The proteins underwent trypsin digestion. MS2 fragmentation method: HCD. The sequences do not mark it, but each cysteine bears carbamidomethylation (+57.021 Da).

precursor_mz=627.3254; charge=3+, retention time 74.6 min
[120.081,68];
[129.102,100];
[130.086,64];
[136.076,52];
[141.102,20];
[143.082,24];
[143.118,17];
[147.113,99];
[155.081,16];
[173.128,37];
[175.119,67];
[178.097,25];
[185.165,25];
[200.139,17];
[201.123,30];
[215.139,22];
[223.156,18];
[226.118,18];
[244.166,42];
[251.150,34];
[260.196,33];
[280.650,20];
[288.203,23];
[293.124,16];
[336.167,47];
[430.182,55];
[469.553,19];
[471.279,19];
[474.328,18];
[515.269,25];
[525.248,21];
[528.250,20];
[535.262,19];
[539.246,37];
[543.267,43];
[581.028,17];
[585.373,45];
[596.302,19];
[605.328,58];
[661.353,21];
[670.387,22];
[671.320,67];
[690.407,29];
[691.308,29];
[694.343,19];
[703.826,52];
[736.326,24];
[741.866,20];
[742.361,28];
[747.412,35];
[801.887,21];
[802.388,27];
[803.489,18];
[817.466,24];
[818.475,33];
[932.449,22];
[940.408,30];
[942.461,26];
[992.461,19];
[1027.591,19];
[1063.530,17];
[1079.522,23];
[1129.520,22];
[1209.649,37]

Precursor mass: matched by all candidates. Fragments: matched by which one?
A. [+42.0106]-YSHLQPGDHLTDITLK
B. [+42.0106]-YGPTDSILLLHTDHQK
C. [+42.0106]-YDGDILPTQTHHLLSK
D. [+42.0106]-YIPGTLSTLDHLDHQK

[+42.0106]-YSHLQPGDHLTDITLK, labeled A.

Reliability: 0.90
Peak assignments: y1 = 147.113, y2 = 260.196, y4 = 474.328, y6 = 690.407, y7 = 803.489, y11 = 1209.649, y11²⁺ = 605.328, b4 = 543.267, b5 = 671.320, b5²⁺ = 336.167, b8 = 940.408, b9²⁺ = 539.246, b12²⁺ = 703.826, y1-H2O = 129.102, y1-NH3 = 130.086, b4-H2O = 525.248, b14-H2O²⁺ = 801.887, b14-NH3²⁺ = 802.388, immonium Y = 136.076